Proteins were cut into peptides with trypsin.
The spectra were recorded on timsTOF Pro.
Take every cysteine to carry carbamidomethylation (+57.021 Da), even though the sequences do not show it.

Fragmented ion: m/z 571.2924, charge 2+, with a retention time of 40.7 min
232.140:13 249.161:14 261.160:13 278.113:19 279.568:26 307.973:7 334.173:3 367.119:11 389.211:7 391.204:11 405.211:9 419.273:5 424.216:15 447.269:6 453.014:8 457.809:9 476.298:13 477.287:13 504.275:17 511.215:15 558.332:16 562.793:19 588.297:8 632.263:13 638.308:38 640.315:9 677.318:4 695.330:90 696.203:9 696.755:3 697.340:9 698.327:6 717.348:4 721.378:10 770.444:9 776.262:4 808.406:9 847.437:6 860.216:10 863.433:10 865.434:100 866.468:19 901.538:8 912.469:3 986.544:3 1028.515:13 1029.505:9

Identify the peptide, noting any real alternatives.
LYGLGFQMGR (almost certain)

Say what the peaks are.
232.14 y2, 249.16 a2, 334.17 b3, 504.28 b5, 638.31 y5, 695.33 y6, 808.41 y7, 865.43 y8, 1028.52 y9

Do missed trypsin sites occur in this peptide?
None present.

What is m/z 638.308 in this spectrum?
You are looking at y5 at m/z 638.308, which corresponds to the last 5 residues (FQMGR), charge 1+.

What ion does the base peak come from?
It is y8 at m/z 865.434: the last 8 residues (GLGFQMGR), charge 1+.